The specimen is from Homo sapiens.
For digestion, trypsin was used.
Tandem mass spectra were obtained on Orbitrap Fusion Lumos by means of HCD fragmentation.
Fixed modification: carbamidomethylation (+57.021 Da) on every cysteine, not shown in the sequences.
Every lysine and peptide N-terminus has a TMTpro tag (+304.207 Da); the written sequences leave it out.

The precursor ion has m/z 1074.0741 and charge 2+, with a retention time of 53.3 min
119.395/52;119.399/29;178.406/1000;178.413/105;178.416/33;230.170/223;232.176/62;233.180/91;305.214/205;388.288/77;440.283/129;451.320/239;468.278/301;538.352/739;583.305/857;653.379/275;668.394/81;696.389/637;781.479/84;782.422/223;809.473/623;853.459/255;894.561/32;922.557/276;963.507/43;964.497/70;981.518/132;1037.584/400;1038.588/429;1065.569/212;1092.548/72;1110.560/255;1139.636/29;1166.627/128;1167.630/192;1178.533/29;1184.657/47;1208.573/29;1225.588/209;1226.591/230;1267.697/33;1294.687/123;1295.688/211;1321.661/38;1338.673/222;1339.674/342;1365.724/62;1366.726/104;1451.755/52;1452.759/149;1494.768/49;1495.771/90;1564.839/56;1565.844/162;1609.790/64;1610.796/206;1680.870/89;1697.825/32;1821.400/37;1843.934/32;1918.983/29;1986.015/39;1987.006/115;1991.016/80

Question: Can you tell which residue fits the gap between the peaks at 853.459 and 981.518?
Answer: The match is glutamine (Q): gap 128.059, residue mass 128.059.

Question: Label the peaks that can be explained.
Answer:
mz,ion
451.320,y1 +K
538.352,y2 +S
653.379,y3 +D
782.422,y4 +E
853.459,y5 +A
981.518,y6 +Q
1110.560,y7 +E
1225.588,y8 +D
1338.673,y9 +L
1451.755,y10 +I
1564.839,y11 +L
468.278,b1 +Y
583.305,b2 +D
696.389,b3 +L
809.473,b4 +I
922.557,b5 +L
1037.584,b6 +D
1166.627,b7 +E
1294.687,b8 +Q
1365.724,b9 +A
1494.768,b10 +E
1609.790,b11 +D
963.507,y6-H2O
964.497,y6-NH3
1092.548,y7-H2O
440.283,a1
668.394,a3
781.479,a4
894.561,a5
1065.569,prec-NH3++
305.214,intact tag
1038.588,b6 isotope
1226.591,y8 isotope
1339.674,y9 isotope
1366.726,b9 isotope

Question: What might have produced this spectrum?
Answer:
1. YDLILDEQAEDSK - 99%